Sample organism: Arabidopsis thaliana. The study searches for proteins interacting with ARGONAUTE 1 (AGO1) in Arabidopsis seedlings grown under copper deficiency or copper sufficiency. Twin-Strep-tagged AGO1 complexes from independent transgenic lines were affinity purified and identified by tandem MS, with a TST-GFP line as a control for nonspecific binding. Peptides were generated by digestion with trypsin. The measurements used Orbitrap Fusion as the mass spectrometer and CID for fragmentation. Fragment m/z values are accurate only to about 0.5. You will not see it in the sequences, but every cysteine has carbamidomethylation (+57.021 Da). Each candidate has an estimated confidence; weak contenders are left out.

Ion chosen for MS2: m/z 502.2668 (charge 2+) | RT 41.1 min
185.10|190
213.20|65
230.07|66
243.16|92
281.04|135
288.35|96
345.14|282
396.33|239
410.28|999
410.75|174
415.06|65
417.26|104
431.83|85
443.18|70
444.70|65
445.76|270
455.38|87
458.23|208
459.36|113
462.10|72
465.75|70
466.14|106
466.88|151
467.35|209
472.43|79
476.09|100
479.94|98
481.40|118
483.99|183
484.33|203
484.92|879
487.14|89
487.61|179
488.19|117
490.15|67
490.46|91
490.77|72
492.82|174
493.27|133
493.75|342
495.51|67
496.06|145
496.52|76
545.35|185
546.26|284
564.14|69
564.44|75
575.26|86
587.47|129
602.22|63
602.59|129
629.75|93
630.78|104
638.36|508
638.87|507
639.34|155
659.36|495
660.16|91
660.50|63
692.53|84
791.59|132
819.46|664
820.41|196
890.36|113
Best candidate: IACLEEIR (confident)
Modifications: only the fixed ones
Molecular formula: C42H74N12O14S
Monoisotopic mass: 1002.5168 Da
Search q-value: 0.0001
Observed mass: 1002.519 Da
Order not fixed by the main ion series: E6-R8
Ion assignments: 185.10: b2; 345.14: b3; 410.28: y6²⁺; 417.26: y3; 445.76: y7²⁺; 458.23: b4; 493.27: precursor-H2O²⁺; 546.26: y4; 659.36: y5; 660.16: y5 isotope; 819.46: y6; 820.41: y6 isotope; 890.36: y7